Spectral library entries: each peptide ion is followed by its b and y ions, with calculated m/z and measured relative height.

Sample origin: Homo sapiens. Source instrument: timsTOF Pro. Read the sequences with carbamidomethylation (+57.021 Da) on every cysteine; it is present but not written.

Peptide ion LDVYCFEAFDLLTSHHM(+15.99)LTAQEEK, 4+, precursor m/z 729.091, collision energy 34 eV
(884.93,100.0) [y15 2+]
(328.19,77.4) [b3]
(770.87,75.2) [y13 2+]
(993.98,66.4) [y17 2+]
(818.43,62.1) [y7]
(620.29,61.3) [y10 2+]
(651.28,60.6) [b5]
(551.76,59.9) [y9 2+]
(533.26,58.4) [y4]
(958.46,51.8) [y16 2+]
(1293.59,48.2) [y21 2+]
(604.29,46.0) [y5]
(229.12,45.3) [b2]
(827.42,44.5) [y14 2+]
(1105.01,44.5) [b18 2+]
(1212.05,44.5) [y20 2+]
(405.20,43.1) [y3]
(705.34,43.1) [y6]
(798.35,40.1) [b6]
(965.46,40.1) [y8]
(1239.58,40.1) [y10]
(276.16,39.4) [y2]
(483.23,37.2) [y8 2+]
(491.25,36.5) [b4]
(1132.04,35.8) [y19 2+]
(927.39,35.0) [b7]
(1102.52,35.0) [y9]
(714.33,34.3) [y12 2+]
(1260.52,33.6) [b10]
(663.81,27.7) [y11 2+]
(998.43,21.2) [b8]
(1058.50,19.7) [y18 2+]
(1145.50,19.0) [b9]
(1427.66,18.2) [y12]

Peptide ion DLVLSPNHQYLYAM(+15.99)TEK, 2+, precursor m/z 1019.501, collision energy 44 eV
(441.27,100.0) [b4]
(328.19,83.8) [b3]
(876.46,72.9) [b8]
(524.24,58.1) [y4]
(595.28,54.1) [y5]
(758.34,45.9) [y6]
(1004.52,45.9) [b9]
(1167.58,43.2) [b10]
(528.30,35.1) [b5]
(1034.49,29.7) [y8]

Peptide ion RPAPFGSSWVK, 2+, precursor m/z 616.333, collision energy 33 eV
(800.40,100.0) [b8]
(986.48,84.5) [b9]
(1085.55,51.4) [b10]
(626.34,45.8) [b6]
(246.18,41.4) [y2]
(713.37,36.5) [b7]
(606.32,35.9) [y5]
(325.20,30.9) [b3]
(519.29,26.0) [y4]
(663.35,22.1) [y6]
(1075.56,22.1) [y10]
(422.25,16.6) [b4]
(907.47,12.7) [y8]
(978.50,11.6) [y9]
(810.41,6.6) [y7]
(432.26,6.1) [y3]

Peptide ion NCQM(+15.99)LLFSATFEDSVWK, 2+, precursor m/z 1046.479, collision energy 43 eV
(333.19,100.0) [y2]
(550.17,98.8) [b4]
(776.34,77.6) [b6]
(663.26,69.4) [b5]
(1169.55,63.5) [y10]
(634.32,54.1) [y5]
(1429.70,48.2) [y12]
(1082.52,44.7) [y9]
(403.14,36.5) [b3]
(910.43,36.5) [y7]
(763.36,34.1) [y6]
(1316.62,32.9) [y11]
(519.29,30.6) [y4]
(923.41,30.6) [b7]
(1458.64,28.2) [b12]
(1010.44,14.1) [b8]
(1011.48,12.9) [y8]

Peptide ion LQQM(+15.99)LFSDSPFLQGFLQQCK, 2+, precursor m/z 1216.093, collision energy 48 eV
(370.21,100.0) [b3]
(563.26,95.0) [y4]
(676.34,90.0) [y5]
(777.40,85.0) [b6]
(1163.54,85.0) [b10]
(630.33,50.0) [b5]
(1423.69,43.3) [b12]
(880.43,41.7) [y7]
(1365.70,35.0) [y11]
(435.20,21.7) [y3]
(1066.49,16.7) [b9]

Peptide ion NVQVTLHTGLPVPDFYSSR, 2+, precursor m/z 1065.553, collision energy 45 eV
(1067.52,100.0) [y9]
(342.18,65.7) [b3]
(1237.62,54.5) [y11]
(441.25,53.7) [b4]
(542.29,51.5) [b5]
(1063.59,47.0) [b10]
(512.25,38.8) [y4]
(792.44,37.3) [b7]
(871.39,37.3) [y7]
(893.48,31.3) [b8]
(659.31,30.6) [y5]
(1259.71,17.9) [b12]
(1338.67,16.4) [y12]
(1356.76,9.0) [b13]
(950.51,7.5) [b9]

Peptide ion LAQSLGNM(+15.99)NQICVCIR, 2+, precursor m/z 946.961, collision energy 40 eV
(513.30,100.0) [b5]
(948.48,97.1) [y7]
(820.42,65.7) [y6]
(313.19,60.8) [b3]
(1186.59,48.0) [b11]
(448.23,41.2) [y3]
(707.33,38.2) [y5]
(684.37,31.4) [b7]
(547.30,27.4) [y4]
(570.32,26.5) [b6]
(945.45,20.6) [b9]
(400.22,19.6) [b4]
(831.40,19.6) [b8]

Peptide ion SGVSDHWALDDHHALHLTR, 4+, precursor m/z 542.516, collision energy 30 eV
(710.43,100.0) [y6]
(639.39,75.6) [y5]
(699.87,62.1) [y12 2+]
(792.91,62.1) [y13 2+]
(847.49,47.9) [y7]
(526.31,40.3) [y4]
(424.25,39.1) [y7 2+]
(492.78,39.0) [y8 2+]
(389.25,33.2) [y3]
(664.35,31.7) [y11 2+]
(276.17,19.0) [y2]
(550.29,17.4) [y9 2+]
(840.36,14.4) [b8]
(355.72,13.3) [y6 2+]
(263.66,11.7) [y4 2+]
(1320.56,9.1) [b12]
(918.95,8.5) [y15 2+]
(583.25,8.2) [b6]
(244.13,7.7) [b3]
(331.16,7.4) [b4]
(534.74,7.2) [b10 2+]
(769.33,7.0) [b7]
(984.55,6.9) [y8]
(729.31,6.7) [b13 2+]
(861.43,6.2) [y14 2+]
(946.45,5.5) [b17 2+]
(446.19,5.4) [b5]
(607.80,4.9) [y10 2+]
(821.37,4.5) [b15 2+]
(1099.58,4.2) [y9]
(1183.50,4.1) [b11]
(1214.60,3.9) [y10]
(953.45,3.4) [b9]
(1327.69,2.9) [y11]
(1068.47,2.8) [b10]
(962.46,2.7) [y16 2+]
(1398.72,2.3) [y12]